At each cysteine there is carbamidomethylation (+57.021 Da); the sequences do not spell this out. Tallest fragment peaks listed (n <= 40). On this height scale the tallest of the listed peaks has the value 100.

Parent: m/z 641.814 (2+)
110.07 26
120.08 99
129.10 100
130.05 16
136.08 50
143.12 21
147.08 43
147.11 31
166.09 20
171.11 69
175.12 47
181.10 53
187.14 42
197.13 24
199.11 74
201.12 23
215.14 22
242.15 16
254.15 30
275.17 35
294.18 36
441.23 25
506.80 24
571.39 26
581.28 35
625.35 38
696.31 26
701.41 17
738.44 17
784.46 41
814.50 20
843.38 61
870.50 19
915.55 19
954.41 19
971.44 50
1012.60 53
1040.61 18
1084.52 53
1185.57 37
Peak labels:
- 175.12: y1
- 581.28: y4
- 696.31: y5
- 843.38: y6
- 971.44: y7
- 1084.52: y8
- 1185.57: y9
- 199.11: b2
- 954.41: y7-NH3
- 181.10: b2-H2O
- 294.18: b3-H2O
- 171.11: a2
- 187.14: int(TL-CO)
- 197.13: int(TL-H2O)
- 215.14: int(TL)
- 242.15: int(LQ)
- 120.08: imm. F
Sequences that fit:
1. PTLQFDFVCR 99%
Formula: C58H87N15O16S; Theoretical neutral mass: 1281.6176 Da; Share of listed intensity explained: 52%; Bonds covered: 7 of 9; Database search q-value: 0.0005; Observed mass: 1281.613 Da; Residues whose order the peaks leave open: F7-C9

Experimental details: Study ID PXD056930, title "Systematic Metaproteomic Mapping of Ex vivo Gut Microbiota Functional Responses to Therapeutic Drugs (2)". The study tests how 312 therapeutic compounds affect the metaproteomes of six ex vivo cultured human gut microbiota, looking at functional redundancy and antimicrobial resistance proteins. This deposit holds two label-free runs from the drug-screen plates. Sample conditions: organism: human gut metagenome; material: feces (ex vivo cultured gut microbiota). Protease for the digest: trypsin. Spectra were recorded on Orbitrap Exploris 480 using HCD fragmentation.